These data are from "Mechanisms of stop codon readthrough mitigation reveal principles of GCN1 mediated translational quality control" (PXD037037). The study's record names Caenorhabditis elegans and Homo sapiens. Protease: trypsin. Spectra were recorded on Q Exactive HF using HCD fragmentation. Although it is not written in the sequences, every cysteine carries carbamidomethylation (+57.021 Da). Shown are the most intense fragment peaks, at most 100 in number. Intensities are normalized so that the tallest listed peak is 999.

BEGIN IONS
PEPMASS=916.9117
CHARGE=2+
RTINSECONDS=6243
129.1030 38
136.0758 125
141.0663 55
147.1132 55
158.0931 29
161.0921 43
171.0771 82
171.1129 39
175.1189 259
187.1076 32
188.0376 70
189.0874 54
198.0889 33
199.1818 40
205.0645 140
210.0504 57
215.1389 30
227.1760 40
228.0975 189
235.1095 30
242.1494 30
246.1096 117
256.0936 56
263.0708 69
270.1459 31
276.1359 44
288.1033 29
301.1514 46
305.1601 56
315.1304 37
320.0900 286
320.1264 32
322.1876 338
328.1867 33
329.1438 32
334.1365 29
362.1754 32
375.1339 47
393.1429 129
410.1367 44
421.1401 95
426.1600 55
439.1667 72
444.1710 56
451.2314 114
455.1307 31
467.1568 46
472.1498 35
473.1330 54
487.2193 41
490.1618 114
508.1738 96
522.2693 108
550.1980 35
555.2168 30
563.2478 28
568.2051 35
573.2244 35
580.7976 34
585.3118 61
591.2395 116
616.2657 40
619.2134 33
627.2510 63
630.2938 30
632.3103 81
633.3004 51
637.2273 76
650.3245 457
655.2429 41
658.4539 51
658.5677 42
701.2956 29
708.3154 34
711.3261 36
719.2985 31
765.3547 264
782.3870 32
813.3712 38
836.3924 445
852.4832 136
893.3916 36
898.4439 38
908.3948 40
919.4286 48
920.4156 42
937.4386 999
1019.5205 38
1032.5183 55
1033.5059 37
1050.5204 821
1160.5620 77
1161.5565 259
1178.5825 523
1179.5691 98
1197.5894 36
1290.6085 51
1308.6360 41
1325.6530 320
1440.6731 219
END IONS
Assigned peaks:
ion	m/z
y8	937.4386
y9	1050.5204
y10	1178.5825
y5	650.3245
y7	836.3924
y2	322.1876
y11	1325.6530
int GM(+15.99)D	320.0900
y6	765.3547
y10-NH3	1161.5565
y1	175.1189
y12	1440.6731
b3-H2O	228.0975
int GM(+15.99)	205.0645
b4	393.1429
b3	246.1096
b6-CH4SO	591.2395
b5-H2O	490.1618
y3	451.2314
y4	522.2693
b5	508.1738
int TGM(+15.99)D	421.1401
b2-H2O	171.0771
y5-H2O	632.3103
y10-H2O	1160.5620
b6-H2O	637.2273
int M(+15.99)D	263.0708
y2-NH3	305.1601
b5-CH4SO	444.1710
y9-H2O	1032.5183
b2	189.0874
y5-NH3	633.3004
y8-H2O	919.4286
b4-H2O	375.1339
int GM(+15.99)DF	467.1568
int M(+15.99)DF	410.1367
int FQ	276.1359
a2	161.0921
y8-NH3	920.4156
b6	655.2429
y11-NH3	1308.6360
p-NH3++	908.3948
y9-NH3	1033.5059
int ADQ	315.1304
y10-H2O++	580.7976
b4-CH4SO	329.1438
b7-CH4SO	719.2985
int QL	242.1494
int LT	215.1389
y1-NH3	158.0931
Proposed peptide: STGM(+15.99)DFQLTADQAEFR (confident, 99%)
PTMs: oxidation on M4; Mass error: +2.3 ppm; Intensity explained: 77%; Bond coverage: 14 of 15; Protein: Medium-chain specific acyl-CoA dehydrogenase, mitochondrial (acdh-7, Q22781); Species: Caenorhabditis elegans; Neutral mass: 1831.809 Da; Peptide ends: one end was not made by the enzyme